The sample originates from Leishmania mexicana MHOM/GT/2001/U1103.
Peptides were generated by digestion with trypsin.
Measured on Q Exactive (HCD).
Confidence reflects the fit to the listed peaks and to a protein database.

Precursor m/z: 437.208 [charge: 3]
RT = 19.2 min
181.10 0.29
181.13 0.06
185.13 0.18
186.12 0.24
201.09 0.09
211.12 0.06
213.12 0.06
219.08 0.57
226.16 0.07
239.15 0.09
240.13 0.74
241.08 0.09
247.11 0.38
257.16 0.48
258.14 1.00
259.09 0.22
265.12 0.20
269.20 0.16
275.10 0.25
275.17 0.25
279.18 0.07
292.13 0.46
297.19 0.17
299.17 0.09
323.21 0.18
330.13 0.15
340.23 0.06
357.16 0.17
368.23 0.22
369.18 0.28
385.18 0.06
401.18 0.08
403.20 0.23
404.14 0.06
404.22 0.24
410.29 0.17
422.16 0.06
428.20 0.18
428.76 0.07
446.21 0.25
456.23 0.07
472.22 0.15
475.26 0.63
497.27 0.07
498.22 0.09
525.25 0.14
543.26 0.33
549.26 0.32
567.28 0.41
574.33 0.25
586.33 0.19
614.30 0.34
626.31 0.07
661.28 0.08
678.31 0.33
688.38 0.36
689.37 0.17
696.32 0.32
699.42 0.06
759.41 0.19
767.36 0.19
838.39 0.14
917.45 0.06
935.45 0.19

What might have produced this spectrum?
DMKPAAEEYQK
Certainty: 0.99
Runners-up: n/a

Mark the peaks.
258.14 = y2-NH3; 240.13 = int PAA; 219.08 = a2; 257.16 = y2-H2O; 567.28 = y4; 614.30 = b6; 678.31 = y5-H2O; 543.26 = b5; 549.26 = y4-H2O; 696.32 = y5; 369.18 = int PAAE; 275.17 = y2; 368.23 = int KPAA; 935.45 = y8; 767.36 = y6; 297.19 = int KPA; 357.16 = b3-H2O; 330.13 = int AEE; 472.22 = b4; 838.39 = y7; 525.25 = b5-H2O; 498.22 = int PAAEE; 661.28 = int PAAEEY; 404.14 = int EEY-H2O; 422.16 = int EEY; 917.45 = y8-H2O

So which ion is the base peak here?
m/z 258.14, ion y2-NH3, the last 2 residues (QK), charge 1+ after loss of ammonia.

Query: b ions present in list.
b4, b5 and b6.

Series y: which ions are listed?
y2, y4, y5, y6, y7 and y8.

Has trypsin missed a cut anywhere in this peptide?
Zero missed sites.